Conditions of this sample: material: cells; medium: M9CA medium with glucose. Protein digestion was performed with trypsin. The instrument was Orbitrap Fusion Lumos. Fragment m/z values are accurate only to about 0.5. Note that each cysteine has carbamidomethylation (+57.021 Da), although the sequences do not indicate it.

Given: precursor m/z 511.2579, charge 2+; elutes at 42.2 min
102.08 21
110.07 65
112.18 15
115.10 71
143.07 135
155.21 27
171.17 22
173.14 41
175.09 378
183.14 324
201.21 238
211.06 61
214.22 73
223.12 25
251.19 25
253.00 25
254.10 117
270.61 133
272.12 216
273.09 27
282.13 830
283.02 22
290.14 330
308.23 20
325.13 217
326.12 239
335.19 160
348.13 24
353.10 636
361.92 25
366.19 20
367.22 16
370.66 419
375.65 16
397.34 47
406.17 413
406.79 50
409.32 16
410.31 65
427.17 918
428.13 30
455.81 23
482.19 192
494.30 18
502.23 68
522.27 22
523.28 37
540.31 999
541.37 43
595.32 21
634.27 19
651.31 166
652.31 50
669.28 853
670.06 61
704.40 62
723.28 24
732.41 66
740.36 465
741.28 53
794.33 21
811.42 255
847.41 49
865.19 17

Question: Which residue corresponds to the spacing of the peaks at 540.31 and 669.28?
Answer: The two peaks differ by 128.97; this matches glutamate (E), residue mass 129.04.

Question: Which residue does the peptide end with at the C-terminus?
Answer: Arginine, R.

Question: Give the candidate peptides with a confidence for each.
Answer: [Gln->pyro-Glu]-QVAAELHDR
Probability correct: 99%

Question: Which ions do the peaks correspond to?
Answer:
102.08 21 ?
110.07 65 immonium H
112.18 15 ?
115.10 71 ?
143.07 135 ?
155.21 27 ?
171.17 22 ?
173.14 41 ?
175.09 378 y(1)
183.14 324 a(2)
201.21 238 ?
211.06 61 b(2)
214.22 73 ?
223.12 25 ?
251.19 25 ?
253.00 25 ?
254.10 117 a(3)
270.61 133 y(4)++
272.12 216 y(2)-H2O
273.09 27 ?
282.13 830 b(3)
283.02 22 ?
290.14 330 y(2)
308.23 20 ?
325.13 217 a(4)
326.12 239 y(5)-H2O++
335.19 160 b(4)-H2O or y(5)++
348.13 24 ?
353.10 636 b(4)
361.92 25 ?
366.19 20 ?
367.22 16 ?
370.66 419 y(6)++
375.65 16 ?
397.34 47 ?
406.17 413 y(7)++
406.79 50 ?
409.32 16 ?
410.31 65 ?
427.17 918 y(3)
428.13 30 y(3) isotope
455.81 23 y(8)++
482.19 192 b(5)
494.30 18 ?
502.23 68 precursor-H2O++
522.27 22 y(4)-H2O
523.28 37 y(4)-NH3
540.31 999 y(4)
541.37 43 y(4) isotope
595.32 21 b(6)
634.27 19 ?
651.31 166 y(5)-H2O
652.31 50 ?
669.28 853 y(5)
670.06 61 ?
704.40 62 a(7)
723.28 24 y(6)-NH3
732.41 66 b(7)
740.36 465 y(6)
741.28 53 y(6) isotope
794.33 21 y(7)-NH3
811.42 255 y(7)
847.41 49 b(8)
865.19 17 ?

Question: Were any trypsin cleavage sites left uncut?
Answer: The peptide contains none.

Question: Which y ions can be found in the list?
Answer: y1, y2, y3, y4, y5, y6, y7 and y8.

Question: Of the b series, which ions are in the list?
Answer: b2, b3, b4, b5, b6, b7 and b8.